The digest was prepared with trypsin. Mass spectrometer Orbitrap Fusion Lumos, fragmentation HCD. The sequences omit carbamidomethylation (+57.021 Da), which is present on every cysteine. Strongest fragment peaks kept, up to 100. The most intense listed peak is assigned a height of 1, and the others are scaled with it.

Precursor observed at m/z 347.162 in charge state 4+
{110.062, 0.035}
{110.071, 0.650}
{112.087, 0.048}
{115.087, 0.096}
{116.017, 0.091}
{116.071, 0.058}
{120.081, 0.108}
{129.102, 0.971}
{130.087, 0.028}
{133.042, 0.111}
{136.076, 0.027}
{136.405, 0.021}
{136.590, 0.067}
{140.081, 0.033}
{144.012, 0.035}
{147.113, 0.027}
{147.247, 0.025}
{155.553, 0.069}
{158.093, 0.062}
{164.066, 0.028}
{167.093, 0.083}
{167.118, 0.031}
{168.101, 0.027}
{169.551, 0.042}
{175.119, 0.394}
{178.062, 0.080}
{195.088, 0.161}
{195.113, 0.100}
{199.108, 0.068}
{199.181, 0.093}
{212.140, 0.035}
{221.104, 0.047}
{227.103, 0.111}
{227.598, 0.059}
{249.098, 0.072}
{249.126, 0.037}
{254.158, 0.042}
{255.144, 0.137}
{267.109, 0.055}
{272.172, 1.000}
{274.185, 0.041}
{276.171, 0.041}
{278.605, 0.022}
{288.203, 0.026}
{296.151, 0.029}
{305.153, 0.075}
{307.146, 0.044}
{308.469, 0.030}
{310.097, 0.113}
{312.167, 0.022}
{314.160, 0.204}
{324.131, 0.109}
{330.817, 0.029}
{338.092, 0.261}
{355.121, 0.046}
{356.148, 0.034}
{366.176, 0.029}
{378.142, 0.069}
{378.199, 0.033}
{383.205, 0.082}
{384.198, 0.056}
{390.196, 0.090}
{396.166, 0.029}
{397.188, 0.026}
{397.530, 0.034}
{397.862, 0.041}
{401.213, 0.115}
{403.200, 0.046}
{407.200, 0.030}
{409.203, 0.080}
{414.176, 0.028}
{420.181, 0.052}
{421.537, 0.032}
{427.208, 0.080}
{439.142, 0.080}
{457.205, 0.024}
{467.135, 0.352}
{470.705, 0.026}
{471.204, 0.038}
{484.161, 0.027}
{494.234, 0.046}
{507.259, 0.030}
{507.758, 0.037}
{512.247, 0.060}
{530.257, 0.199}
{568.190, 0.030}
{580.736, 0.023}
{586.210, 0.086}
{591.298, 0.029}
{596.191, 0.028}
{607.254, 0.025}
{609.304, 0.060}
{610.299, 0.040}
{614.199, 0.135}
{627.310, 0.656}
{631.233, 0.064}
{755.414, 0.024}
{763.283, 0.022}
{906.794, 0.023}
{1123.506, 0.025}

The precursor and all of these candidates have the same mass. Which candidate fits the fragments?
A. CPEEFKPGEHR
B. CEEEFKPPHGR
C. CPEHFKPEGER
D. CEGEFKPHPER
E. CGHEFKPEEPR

Answer: E (CGHEFKPEEPR). Match counts for b and y ions: 3 for A, 2 for B, 2 for C, 4 for D and 14 for E.

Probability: 99%
Interpreted peaks: {"175.119": "y1", "272.172": "y2", "136.590": "y2^2", "401.213": "y3", "530.257": "y4", "627.310": "y5", "314.160": "y5^2", "755.414": "y6", "390.196": "y9^3", "409.203": "y10^3", "355.121": "b3", "178.062": "b3^2", "484.161": "b4", "631.233": "b5", "158.093": "y1-17", "255.144": "y2-17", "383.205": "y3-18", "512.247": "y4-18", "609.304": "y5-18", "305.153": "y5-18^2", "507.259": "y8-18^2", "420.181": "b7-17^2", "133.042": "a1", "167.093": "internal GH-28", "195.088": "internal GH", "199.108": "internal PE-28", "227.103": "internal PE", "249.098": "internal HE-18", "267.109": "internal HE", "276.171": "internal FK", "324.131": "internal GHE", "356.148": "internal PEE", "396.166": "internal HEF-18", "414.176": "internal HEF", "110.071": "H immonium", "112.087": "R-17 immonium", "120.081": "F immonium", "507.758": "y8-18^2 M+1"}